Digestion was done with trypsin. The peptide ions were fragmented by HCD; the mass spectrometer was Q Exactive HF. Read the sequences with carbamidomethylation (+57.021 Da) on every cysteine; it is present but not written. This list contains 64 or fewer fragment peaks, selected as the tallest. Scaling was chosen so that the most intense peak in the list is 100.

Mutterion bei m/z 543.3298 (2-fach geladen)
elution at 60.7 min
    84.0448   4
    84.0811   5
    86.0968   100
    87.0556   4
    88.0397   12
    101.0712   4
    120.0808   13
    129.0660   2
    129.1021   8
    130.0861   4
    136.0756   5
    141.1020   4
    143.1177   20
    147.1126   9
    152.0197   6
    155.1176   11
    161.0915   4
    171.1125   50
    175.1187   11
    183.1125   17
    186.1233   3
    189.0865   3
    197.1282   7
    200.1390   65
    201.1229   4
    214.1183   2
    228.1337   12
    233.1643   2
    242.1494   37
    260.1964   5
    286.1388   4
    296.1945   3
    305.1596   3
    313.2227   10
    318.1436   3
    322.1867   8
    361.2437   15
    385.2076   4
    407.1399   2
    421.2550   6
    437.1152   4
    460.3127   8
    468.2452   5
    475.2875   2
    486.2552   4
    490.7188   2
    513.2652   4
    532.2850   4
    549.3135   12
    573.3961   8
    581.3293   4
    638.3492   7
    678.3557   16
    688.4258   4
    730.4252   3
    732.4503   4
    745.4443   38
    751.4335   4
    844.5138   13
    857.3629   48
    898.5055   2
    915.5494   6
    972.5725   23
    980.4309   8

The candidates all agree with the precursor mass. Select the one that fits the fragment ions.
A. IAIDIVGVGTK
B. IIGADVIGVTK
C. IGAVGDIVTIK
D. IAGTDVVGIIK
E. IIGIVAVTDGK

C, i.e. IGAVGDIVTIK. How many b and y ions match? 2 for A, 2 for B, 13 for C, 5 for D and 2 for E.

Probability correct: 99%
Assignments:
* 147.1126 = y1
* 260.1964 = y2
* 361.2437 = y3
* 460.3127 = y4
* 573.3961 = y5
* 688.4258 = y6
* 745.4443 = y7
* 844.5138 = y8
* 915.5494 = y9
* 972.5725 = y10
* 171.1125 = b2
* 242.1494 = b3
* 513.2652 = b6
* 129.1021 = y1-H2O
* 130.0861 = y1-NH3
* 143.1177 = a2
* 101.0712 = int(GA-CO)
* 129.0660 = int(GA)
* 183.1125 = int(VT-H2O)
* 201.1229 = int(VT)
* 228.1337 = int(GAV)
* 286.1388 = int(GDI)
* 385.2076 = int(VGDI)
* 84.0811 = imm. K-NH3
* 86.0968 = imm. L/I
* 88.0397 = imm. D